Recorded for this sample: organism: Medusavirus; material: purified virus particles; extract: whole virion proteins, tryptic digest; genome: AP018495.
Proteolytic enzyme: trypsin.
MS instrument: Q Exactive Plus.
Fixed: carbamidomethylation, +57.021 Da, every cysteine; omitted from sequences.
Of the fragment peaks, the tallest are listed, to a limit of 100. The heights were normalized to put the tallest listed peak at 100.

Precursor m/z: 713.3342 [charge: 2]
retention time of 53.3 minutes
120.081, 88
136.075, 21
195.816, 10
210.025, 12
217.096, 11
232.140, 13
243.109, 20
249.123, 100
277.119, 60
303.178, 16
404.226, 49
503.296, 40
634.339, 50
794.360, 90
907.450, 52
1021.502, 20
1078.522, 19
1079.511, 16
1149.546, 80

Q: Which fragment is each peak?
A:
120.08 imm. F
232.14 y2+
243.11 internal AGN
249.12 a2+
277.12 b2+
303.18 y3+
404.23 y4+
503.30 y5+
634.34 y6+
794.36 y7+
907.45 y8+
1021.50 y9+
1078.52 y10+
1149.55 y11+

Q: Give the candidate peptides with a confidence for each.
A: FEAGNLCMVTAGR (firm, 99%)

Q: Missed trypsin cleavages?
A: Zero.

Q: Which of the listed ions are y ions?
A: y2, y3, y4, y5, y6, y7, y8, y9, y10 and y11.

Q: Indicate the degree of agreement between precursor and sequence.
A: Calculation gives m/z 713.3343, hence an error of -0.1 ppm.

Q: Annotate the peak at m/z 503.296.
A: At m/z 503.296 the ion is y5+, which denotes the last 5 residues (VTAGR), charge 1+.